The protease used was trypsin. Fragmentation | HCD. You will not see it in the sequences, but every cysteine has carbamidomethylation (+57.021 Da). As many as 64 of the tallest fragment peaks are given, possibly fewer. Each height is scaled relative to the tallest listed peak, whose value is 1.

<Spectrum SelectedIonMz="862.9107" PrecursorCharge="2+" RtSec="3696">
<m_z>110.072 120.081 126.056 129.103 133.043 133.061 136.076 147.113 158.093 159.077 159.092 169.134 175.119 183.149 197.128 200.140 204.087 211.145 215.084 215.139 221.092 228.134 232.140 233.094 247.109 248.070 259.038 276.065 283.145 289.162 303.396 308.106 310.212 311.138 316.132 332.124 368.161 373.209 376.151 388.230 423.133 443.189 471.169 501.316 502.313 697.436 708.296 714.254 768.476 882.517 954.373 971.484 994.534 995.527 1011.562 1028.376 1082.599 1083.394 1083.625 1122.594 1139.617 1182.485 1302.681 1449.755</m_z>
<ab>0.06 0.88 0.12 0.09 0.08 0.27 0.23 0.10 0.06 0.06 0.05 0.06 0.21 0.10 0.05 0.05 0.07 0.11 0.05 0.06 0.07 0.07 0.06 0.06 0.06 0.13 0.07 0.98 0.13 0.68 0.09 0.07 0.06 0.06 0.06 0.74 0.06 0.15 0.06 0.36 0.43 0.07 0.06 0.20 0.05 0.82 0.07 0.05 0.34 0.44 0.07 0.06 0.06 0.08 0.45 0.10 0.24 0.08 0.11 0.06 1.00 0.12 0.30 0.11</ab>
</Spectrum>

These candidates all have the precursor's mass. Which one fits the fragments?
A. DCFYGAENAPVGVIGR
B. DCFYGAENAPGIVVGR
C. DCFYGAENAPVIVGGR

C, sequence DCFYGAENAPVIVGGR.

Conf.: firm, 99%
Ion assignments:
- imm. F, 120.081
- imm. C(cam), 133.043
- imm. Y, 136.076
- y1-17, 158.093
- int. PV-28, 169.134
- y1, 175.119
- int. PV, 197.128
- int. YG, 221.092
- y2, 232.140
- a2, 248.070
- b2, 276.065
- int. FY-28, 283.145
- y3, 289.162
- int. CF, 308.106
- int. PVI, 310.212
- int. FY, 311.138
- int. FYG, 368.161
- y4, 388.230
- b3, 423.133
- int. CFY, 471.169
- y5, 501.316
- y7, 697.436
- b6, 714.254
- y8, 768.476
- y9, 882.517
- y10-17, 994.534
- y10, 1011.562
- b9, 1028.376
- y11, 1082.599
- y12-17, 1122.594
- y12, 1139.617
- y13, 1302.681
- y14, 1449.755